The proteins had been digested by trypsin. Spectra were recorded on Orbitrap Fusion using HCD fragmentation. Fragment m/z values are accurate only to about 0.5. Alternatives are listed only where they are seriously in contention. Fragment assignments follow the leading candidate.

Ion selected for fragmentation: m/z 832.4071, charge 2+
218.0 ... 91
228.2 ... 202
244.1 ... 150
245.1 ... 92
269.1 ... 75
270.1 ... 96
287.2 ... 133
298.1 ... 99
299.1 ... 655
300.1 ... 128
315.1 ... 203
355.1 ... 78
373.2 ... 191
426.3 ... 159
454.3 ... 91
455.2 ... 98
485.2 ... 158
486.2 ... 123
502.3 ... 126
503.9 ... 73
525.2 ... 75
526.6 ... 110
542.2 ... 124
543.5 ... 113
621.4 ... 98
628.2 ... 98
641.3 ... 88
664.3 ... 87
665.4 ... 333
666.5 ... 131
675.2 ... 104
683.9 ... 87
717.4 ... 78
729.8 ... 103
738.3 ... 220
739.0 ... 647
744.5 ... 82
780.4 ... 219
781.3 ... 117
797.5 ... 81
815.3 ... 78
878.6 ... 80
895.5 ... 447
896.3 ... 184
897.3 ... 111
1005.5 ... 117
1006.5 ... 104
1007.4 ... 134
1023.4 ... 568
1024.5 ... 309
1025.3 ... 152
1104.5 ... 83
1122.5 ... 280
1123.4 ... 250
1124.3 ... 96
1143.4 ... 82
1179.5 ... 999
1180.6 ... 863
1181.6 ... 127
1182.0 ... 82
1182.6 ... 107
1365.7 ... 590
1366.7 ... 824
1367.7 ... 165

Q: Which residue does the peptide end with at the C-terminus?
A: R, that is, arginine.

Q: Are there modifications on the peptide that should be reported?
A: None to report.

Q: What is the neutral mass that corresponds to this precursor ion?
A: The expression (m/z − 1.00728) × 2 evaluates to 1662.800 Da.

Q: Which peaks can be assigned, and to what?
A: y(3) 373.2; y(4) 502.3; y(5) 665.4; y(6) 780.4; y(7) 895.5; y(8) 1023.4; y(9) 1122.5; y(10) 1179.5; y(11) 1365.7; b(3) 299.1; b(4) 485.2; b(5) 542.2; b(6) 641.3; y(3)-H2O 355.1; y(8)-H2O 1005.5; y(9)-H2O 1104.5; b(5)-NH3 525.2; y(5) M+1 666.5; y(6) M+1 781.3; y(7) M+1 896.3; y(8) M+1 1024.5; y(9) M+1 1123.4; y(10) M+1 1180.6

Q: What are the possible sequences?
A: {"AVQWGVQDDYEVVR": 0.99}

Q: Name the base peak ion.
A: The peak at m/z 1179.5 is y(10): the last 10 residues (GVQDDYEVVR), charge 1+.

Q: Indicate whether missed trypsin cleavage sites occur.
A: No missed sites.

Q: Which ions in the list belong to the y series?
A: y3, y4, y5, y6, y7, y8, y9, y10 and y11.